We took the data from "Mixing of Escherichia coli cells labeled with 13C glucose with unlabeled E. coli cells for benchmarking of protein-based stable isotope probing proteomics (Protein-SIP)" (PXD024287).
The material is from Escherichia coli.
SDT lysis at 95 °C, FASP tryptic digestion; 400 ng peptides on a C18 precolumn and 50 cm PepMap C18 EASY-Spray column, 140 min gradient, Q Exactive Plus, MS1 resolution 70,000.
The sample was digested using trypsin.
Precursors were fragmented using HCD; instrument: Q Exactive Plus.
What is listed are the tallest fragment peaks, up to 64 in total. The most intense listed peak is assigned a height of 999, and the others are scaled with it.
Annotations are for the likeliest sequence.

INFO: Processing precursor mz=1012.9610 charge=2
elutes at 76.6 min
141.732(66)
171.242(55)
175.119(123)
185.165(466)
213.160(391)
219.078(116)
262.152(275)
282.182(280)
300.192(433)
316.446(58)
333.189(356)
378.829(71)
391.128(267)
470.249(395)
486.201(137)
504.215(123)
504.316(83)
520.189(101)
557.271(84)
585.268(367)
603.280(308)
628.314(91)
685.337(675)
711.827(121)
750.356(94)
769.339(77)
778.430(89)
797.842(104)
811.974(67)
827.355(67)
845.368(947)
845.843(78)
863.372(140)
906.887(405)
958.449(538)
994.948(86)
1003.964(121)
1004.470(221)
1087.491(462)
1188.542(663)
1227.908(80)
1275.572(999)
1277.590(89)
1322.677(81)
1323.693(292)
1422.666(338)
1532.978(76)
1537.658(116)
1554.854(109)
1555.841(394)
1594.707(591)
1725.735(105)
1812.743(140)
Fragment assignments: 175.12 [y1], 185.17 [a2], 213.16 [b2], 219.08 [int SM], 262.15 [y2], 282.18 [b3-H2O], 300.19 [b3], 333.19 [y3], 391.13 [int SMGD], 470.25 [y4], 504.22 [int TELC(cam)], 585.27 [b6-H2O], 603.28 [b6], 628.31 [y6], 685.34 [y7], 711.83 [y13 2+], 750.36 [b7], 769.34 [y14 2+], 797.84 [y15 2+], 827.36 [y8-H2O], 845.37 [y8], 863.37 [y16 2+], 906.89 [y17 2+], 958.45 [y9], 1003.96 [parent-H2O 2+], 1004.47 [parent-H2O 2+ 13C], 1087.49 [y10], 1188.54 [y11], 1275.57 [y12], 1422.67 [y13], 1537.66 [y14], 1594.71 [y15], 1725.74 [y16], 1812.74 [y17]
Assignment: VLSMGDFSTELC(cam)GGTHASR [99%]
Modified residues: carbamidomethylation on C12
Molecular formula: C83H133N25O30S2
Mass error: -0.8 ppm
Matched intensity: 84%
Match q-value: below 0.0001
Protein: Alanine--tRNA ligase (alaS, Q8X3W8)
Species: Escherichia coli
Measured neutral mass: 2023.907 Da
Order not shown by the fragments: V1-L2, G14-T15